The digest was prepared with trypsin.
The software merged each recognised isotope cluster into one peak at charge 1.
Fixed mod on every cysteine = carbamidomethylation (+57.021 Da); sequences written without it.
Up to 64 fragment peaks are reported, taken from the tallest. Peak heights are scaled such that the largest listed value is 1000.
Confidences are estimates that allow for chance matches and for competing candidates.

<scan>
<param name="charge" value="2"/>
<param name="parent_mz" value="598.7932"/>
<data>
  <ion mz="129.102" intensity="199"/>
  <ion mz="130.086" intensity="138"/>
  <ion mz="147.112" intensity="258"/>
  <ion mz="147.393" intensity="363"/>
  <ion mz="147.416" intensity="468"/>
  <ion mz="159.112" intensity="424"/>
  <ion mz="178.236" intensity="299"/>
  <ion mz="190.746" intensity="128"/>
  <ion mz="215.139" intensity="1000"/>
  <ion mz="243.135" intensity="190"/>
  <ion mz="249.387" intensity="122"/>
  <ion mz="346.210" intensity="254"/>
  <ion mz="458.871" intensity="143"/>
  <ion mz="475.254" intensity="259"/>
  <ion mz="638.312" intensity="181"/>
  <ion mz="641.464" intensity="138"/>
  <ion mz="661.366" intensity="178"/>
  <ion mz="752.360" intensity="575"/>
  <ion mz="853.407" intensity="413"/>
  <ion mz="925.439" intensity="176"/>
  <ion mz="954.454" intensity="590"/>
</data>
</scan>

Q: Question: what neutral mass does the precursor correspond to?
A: The neutral mass is 1195.572 Da, from (m/z − 1.00728) × 2.

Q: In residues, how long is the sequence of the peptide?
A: A total of 10 residues.

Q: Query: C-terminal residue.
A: K = lysine.

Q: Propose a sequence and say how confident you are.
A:
1) ELTTNYEAQK (prob. 99%)

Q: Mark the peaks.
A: 215.139 is a2 | 954.454 is y8 | 752.360 is y6 | 853.407 is y7 | 475.254 is y4 | 147.112 is y1 | 346.210 is y3 | 129.102 is y1-H2O | 243.135 is b2 | 638.312 is y5 | 130.086 is y1-NH3

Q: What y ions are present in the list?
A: y1, y3, y4, y5, y6, y7 and y8.

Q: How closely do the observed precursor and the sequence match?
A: Calculated m/z: 598.7933; error: -0.2 ppm.

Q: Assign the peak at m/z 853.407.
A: The peak at m/z 853.407 is assigned to y7, which represents the last 7 residues (TNYEAQK), charge 1+.

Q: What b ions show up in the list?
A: b2.